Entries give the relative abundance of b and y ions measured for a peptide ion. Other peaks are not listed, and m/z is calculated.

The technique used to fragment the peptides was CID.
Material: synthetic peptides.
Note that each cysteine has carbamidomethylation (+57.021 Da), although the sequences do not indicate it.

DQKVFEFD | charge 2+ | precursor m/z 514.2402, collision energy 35
(244.093,26) "b2"
(281.113,65) "y2"
(372.188,16) "b3"
(374.187,7) "b6^2+"
(392.697,5) "y6^2+"
(410.156,22) "y3"
(447.721,65) "b7^2+"
(456.727,17) "y7^2+"
(471.256,51) "b4"
(557.224,41) "y4"
(618.325,54) "b5"
(656.293,45) "y5"
(747.367,100) "b6"
(784.388,79) "y6"
(894.436,35) "b7"

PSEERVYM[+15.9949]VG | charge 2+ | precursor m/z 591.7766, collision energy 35
(175.108,1) "y2"
(185.092,1) "b2"
(314.135,1) "b3"
(322.143,5) "y3"
(431.209,5) "b7^2+"
(443.177,3) "b4"
(485.206,4) "y4"
(504.726,100) "b8^2+"
(554.261,50) "b9^2+"
(599.278,4) "b5"
(698.347,11) "b6"
(740.376,3) "y6"
(861.410,13) "b7"
(869.419,3) "y7"
(998.461,6) "y8"
(1008.445,10) "b8"
(1085.493,5) "y9"

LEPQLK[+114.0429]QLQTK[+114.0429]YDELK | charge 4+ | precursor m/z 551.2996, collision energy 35
(243.134,7) "b2"
(260.197,1) "y2"
(532.809,1) "b8^2+"
(648.334,9) "b14^3+"
(654.021,100) "y14^3+"
(667.330,2) "y5"
(690.362,2) "y10^2+"
(697.036,1) "y15^3+"

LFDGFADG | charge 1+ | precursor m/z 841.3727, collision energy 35
(376.187,8) "b3"
(409.172,4) "y4"
(433.208,15) "b4"
(466.193,5) "y5"
(580.277,44) "b5"
(581.220,41) "y6"
(651.314,54) "b6"
(728.289,3) "y7"
(766.341,100) "b7"

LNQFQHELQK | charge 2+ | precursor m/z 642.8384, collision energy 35
(228.134,14) "b2"
(275.171,13) "y2"
(327.682,2) "y5^2+"
(356.193,29) "b3"
(384.693,2) "b6^2+"
(388.255,38) "y3"
(391.711,1) "y6^2+"
(449.214,5) "b7^2+"
(465.246,3) "y7^2+"
(503.261,17) "b4"
(505.756,4) "b8^2+"
(517.298,55) "y4"
(529.275,57) "y8^2+"
(569.786,17) "b9^2+"
(586.296,98) "y9^2+"
(631.320,18) "b5"
(654.357,62) "y5"
(768.379,33) "b6"
(782.416,45) "y6"
(897.421,47) "b7"
(929.484,100) "y7"
(1010.505,62) "b8"
(1057.542,27) "y8"
(1138.564,75) "b9"
(1171.585,3) "y9"

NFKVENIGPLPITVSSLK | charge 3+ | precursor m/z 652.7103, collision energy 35
(245.145,2) "b4^2+"
(260.197,1) "y2"
(262.119,3) "b2"
(347.229,3) "y3"
(366.687,1) "b6^2+"
(374.234,4) "y7^2+"
(390.214,4) "b3"
(423.229,45) "b7^2+"
(434.261,6) "y4"
(451.740,13) "b8^2+"
(479.303,3) "y9^2+"
(489.282,3) "b4"
(500.267,9) "b9^2+"
(527.829,63) "y10^2+"
(533.329,4) "y5"
(556.340,98) "y11^2+"
(605.335,23) "b11^2+"
(612.882,10) "y12^2+"
(618.325,5) "b5"
(634.377,22) "y6"
(661.877,1) "b12^2+"
(669.903,3) "y13^2+"
(712.401,3) "b13^2+"
(732.367,13) "b6"
(734.424,5) "y14^2+"
(747.461,6) "y7"
(761.935,6) "b14^2+"
(783.959,12) "y15^2+"
(805.451,6) "b15^2+"
(844.514,100) "y8"
(845.452,78) "b7"
(848.006,9) "y16^2+"
(848.967,6) "b16^2+"
(902.473,29) "b8"
(905.509,3) "b17^2+"
(921.540,1) "y17^2+"
(957.598,4) "y9"
(1054.651,30) "y10"
(1111.672,7) "y11"
(1112.610,11) "b10"

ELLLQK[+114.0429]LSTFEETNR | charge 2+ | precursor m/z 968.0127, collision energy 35
(289.162,2) "y2"
(356.218,8) "b3"
(390.210,10) "y3"
(469.302,2) "b4"
(519.252,18) "y4"
(520.311,2) "b8^2+"
(597.361,16) "b5"
(648.295,31) "y5"
(669.836,4) "y10^2+"
(733.865,9) "y11^2+"
(773.412,4) "b12^2+"
(790.407,29) "y12^2+"
(795.363,34) "y6"
(823.935,1) "b13^2+"
(839.499,13) "b6"
(846.949,21) "y13^2+"
(896.411,36) "y7"
(903.491,5) "y14^2+"
(952.583,16) "b7"
(983.443,100) "y8"
(1039.615,7) "b8"
(1096.527,68) "y9"
(1140.662,6) "b9"
(1287.731,7) "b10"
(1338.665,41) "y10"
(1416.773,5) "b11"
(1466.723,20) "y11"
(1545.816,4) "b12"
(1579.807,6) "y12"
(1646.864,2) "b13"
(1760.906,2) "b14"

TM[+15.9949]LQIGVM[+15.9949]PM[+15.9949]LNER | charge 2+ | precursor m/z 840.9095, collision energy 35
(249.090,4) "b2"
(304.162,2) "y2"
(362.174,7) "b3"
(418.204,6) "y3"
(490.233,16) "b4"
(531.289,5) "y4"
(539.755,5) "y9^2+"
(596.297,4) "y10^2+"
(603.317,26) "b5"
(660.339,6) "b6"
(678.324,2) "y5"
(716.868,18) "y12^2+"
(759.407,23) "b7"
(775.377,91) "y6"
(906.442,34) "b8"
(922.412,55) "y7"
(1021.481,12) "y8"
(1078.502,100) "y9"
(1150.531,2) "b10"
(1191.586,34) "y10"
(1263.615,5) "b11"
(1319.645,9) "y11"
(1377.657,3) "b12"
(1432.729,6) "y12"
(1506.700,3) "b13"

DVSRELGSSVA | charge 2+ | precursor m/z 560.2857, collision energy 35
(189.123,4) "y2"
(276.155,5) "y3"
(363.187,4) "y4"
(420.209,11) "y5"
(453.238,4) "y9^2+"
(458.236,7) "b4"
(466.228,11) "b9^2+"
(502.772,11) "y10^2+"
(515.762,100) "b10^2+"
(533.293,9) "y6"
(587.278,5) "b5"
(700.362,23) "b6"
(757.384,9) "b7"
(818.437,2) "y8"
(844.416,16) "b8"
(905.469,7) "y9"
(931.448,16) "b9"

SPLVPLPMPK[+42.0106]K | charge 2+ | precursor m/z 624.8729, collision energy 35
(298.176,22) "b3"
(397.245,42) "b4"
(414.271,5) "y3"
(426.754,4) "y7^2+"
(476.288,1) "y8^2+"
(607.381,5) "b6"
(642.364,8) "y5"
(755.448,1) "y6"
(835.475,4) "b8"
(852.501,100) "y7"
(951.570,5) "y8"
(1064.654,1) "y9"
(1102.633,2) "b10"

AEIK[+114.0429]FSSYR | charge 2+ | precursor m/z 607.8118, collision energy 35
(175.119,1) "y1"
(201.087,7) "b2"
(314.171,4) "b3"
(338.182,7) "y2"
(425.214,18) "y3"
(451.230,17) "y6^2+"
(507.772,100) "y7^2+"
(512.246,41) "y4"
(520.756,4) "b8^2+"
(556.309,28) "b4"
(572.293,5) "y8^2+"
(659.315,69) "y5"
(703.377,17) "b5"
(790.409,10) "b6"
(877.441,4) "b7"
(901.453,28) "y6"
(1014.537,8) "y7"
(1040.505,4) "b8"

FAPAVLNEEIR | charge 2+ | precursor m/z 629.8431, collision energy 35
(288.203,2) "y2"
(387.203,1) "b4"
(417.246,1) "y3"
(486.271,5) "b5"
(520.790,100) "y9^2+"
(546.288,2) "y4"
(556.309,2) "y10^2+"
(599.355,4) "b6"
(660.331,6) "y5"
(773.415,10) "y6"
(872.484,4) "y7"
(1040.573,4) "y9"
(1084.567,1) "b10"